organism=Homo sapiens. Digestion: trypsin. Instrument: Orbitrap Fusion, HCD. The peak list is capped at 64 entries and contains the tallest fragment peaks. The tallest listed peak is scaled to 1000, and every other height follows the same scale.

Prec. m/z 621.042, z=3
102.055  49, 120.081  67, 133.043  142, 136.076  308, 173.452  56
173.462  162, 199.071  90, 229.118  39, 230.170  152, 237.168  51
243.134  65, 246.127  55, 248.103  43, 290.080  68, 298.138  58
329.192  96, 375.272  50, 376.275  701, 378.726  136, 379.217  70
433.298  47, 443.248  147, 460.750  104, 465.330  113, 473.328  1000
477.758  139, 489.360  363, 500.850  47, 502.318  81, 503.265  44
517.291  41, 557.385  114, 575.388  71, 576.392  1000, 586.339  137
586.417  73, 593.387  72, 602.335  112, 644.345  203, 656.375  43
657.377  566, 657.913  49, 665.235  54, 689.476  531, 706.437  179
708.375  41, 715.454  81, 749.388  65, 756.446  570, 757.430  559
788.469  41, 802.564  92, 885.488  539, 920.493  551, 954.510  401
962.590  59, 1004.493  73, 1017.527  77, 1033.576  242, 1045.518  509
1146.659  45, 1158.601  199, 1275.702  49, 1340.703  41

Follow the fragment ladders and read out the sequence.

The precursor appears at m/z 621.042 with charge 3+; its neutral mass is 1860.104 Da.

Start at 19.018 (water plus a proton) and follow the y series from the C-terminus:
y1 376.275: +357.257 = K(+229.16)
y2 473.328: +97.053 = P
y3 586.417: +113.089 = L/I
y4 715.454: +129.037 = E
Going from the last y ion to the whole peptide (MH+): 1145.66 = a stretch that the mass alone does not identify

b-ion series, N-terminus onward, starting at 1.007 (a proton):
b? 644.345: +643.338 = a stretch that the mass alone does not identify
b? 757.430: +113.085 = L/I
b? 920.493: +163.063 = Y
b? 1033.576: +113.083 = L/I
b? 1146.659: +113.083 = L/I
b? 1275.702: +129.043 = E
From the final b ion to the whole peptide (MH+ minus water): 567.40 = a stretch that the mass alone does not identify

Sequence with mass gaps: (643.338 Da)LYLLELPK(tmt). Each L may be isoleucine.

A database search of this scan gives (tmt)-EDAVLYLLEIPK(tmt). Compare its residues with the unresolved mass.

(tmt)-EDAV weighs 643.338, for the gap of 643.338.
The peptide's calculated mass is 1860.101 Da.

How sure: 99%
Peak labels:
ion	m/z
y1+	376.275
y2+	473.328
y2++	237.168
y3+	586.417
y4+	715.454
b4+	644.345
b5+	757.430
b6+	920.493
b7+	1033.576
b8+	1146.659
b9+	1275.702
imm(E)	102.055
imm(Y)	136.076
cleaved tag	230.170